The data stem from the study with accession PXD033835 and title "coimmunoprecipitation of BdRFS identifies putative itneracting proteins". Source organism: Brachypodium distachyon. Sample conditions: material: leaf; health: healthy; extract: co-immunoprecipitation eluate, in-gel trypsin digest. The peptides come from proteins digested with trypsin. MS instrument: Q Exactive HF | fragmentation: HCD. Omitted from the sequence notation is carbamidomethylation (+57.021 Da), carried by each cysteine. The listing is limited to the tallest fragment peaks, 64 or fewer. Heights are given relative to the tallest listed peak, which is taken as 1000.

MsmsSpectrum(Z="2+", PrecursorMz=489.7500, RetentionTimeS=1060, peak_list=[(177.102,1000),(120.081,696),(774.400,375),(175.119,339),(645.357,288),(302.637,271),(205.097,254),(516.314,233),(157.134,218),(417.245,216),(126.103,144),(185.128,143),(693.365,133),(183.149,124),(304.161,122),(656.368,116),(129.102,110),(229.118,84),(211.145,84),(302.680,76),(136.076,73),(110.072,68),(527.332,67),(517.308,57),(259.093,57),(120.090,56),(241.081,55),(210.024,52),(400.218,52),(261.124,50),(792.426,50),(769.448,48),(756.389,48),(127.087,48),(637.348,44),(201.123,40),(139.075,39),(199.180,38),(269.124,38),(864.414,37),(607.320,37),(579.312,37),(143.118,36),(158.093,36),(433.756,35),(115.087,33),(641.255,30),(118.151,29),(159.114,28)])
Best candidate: GFEEVLER
Conf.: high
Alternatives: nothing close
Calculated monoisotopic mass: 977.4818 Da
Precursor error: +3.7 ppm
Bonds covered: 6 of 7
Organism: Brachypodium distachyon
Residues the ladder does not order: G1-F2
Peak annotations: 175.119 y1 | 304.161 y2 | 417.245 y3 | 516.314 y4 | 645.357 y5 | 774.400 y6 | 205.097 b2 | 158.093 y1-NH3 | 400.218 y3-NH3 | 756.389 y6-H2O | 177.102 a2 | 201.123 int EV-CO | 229.118 int EV | 241.081 int EE-H2O | 259.093 int EE | 120.081 immonium F